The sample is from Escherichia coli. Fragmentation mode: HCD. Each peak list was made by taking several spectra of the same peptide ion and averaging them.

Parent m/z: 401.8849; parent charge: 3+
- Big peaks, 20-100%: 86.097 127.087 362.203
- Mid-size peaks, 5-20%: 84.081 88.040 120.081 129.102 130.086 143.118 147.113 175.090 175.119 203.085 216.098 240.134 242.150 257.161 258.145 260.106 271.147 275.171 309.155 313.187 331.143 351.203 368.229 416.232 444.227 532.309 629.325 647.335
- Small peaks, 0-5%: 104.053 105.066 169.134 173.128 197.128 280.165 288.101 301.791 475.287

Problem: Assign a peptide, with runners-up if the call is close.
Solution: AMAGLIDGISQK (0.99)

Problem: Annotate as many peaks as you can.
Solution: 84.081: imm. K-NH3, 86.097: imm. L/I, 88.040: imm. D, 104.053: imm. M, 129.102: y1-H2O, 130.086: y1-NH3, 147.113: y1, 175.090: a2, 203.085: b2, 216.098: internal-SQ, 242.150: internal-AGL, 257.161: y2-H2O, 258.145: y2-NH3, 260.106: internal-MAG, 275.171: y2, 331.143: b4, 362.203: y3, 416.232: a5, 444.227: b5, 475.287: y4, 532.309: y5, 629.325: y6-H2O, 647.335: y6

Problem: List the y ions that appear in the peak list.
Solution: y1, y2, y3, y4, y5 and y6.

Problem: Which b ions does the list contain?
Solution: b2, b4 and b5.

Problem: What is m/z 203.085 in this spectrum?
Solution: The peak at m/z 203.085 is the ion b2, which here means the first 2 residues (AM), charge 1+.